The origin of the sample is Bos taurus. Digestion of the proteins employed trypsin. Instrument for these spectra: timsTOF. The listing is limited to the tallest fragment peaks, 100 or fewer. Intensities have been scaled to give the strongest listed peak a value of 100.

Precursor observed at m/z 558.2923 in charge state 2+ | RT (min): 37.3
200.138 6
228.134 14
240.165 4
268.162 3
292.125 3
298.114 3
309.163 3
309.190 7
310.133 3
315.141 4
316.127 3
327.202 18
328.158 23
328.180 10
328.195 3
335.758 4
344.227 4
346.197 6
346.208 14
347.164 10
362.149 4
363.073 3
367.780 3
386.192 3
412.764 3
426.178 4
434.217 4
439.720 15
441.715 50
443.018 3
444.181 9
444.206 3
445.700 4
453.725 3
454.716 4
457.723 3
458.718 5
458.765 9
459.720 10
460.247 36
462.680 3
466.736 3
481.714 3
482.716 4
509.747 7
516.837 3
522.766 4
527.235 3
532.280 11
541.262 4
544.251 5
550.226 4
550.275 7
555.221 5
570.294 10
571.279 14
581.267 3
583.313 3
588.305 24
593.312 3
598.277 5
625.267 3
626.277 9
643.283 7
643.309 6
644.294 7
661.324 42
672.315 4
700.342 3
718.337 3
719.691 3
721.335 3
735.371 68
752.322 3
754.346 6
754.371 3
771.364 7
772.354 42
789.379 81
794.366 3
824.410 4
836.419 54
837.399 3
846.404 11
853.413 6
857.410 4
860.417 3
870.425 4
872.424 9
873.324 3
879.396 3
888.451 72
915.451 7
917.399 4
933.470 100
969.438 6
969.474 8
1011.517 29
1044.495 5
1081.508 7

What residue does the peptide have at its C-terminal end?
K = lysine.

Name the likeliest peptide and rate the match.
NLVQEWQAK
Assignment confidence: 99%
Close rivals: none

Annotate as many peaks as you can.
200.14 (a2), 228.13 (b2), 309.19 (b3-H2O), 327.20 (b3), 328.20 (y3-H2O), 346.21 (y3), 386.19 (y6-H2O 2+), 532.28 (y4), 643.31 (y5-H2O), 644.29 (y5-NH3), 661.32 (y5), 771.36 (y6-H2O), 772.35 (y6-NH3), 789.38 (y6), 870.43 (y7-H2O), 888.45 (y7), 969.47 (b8)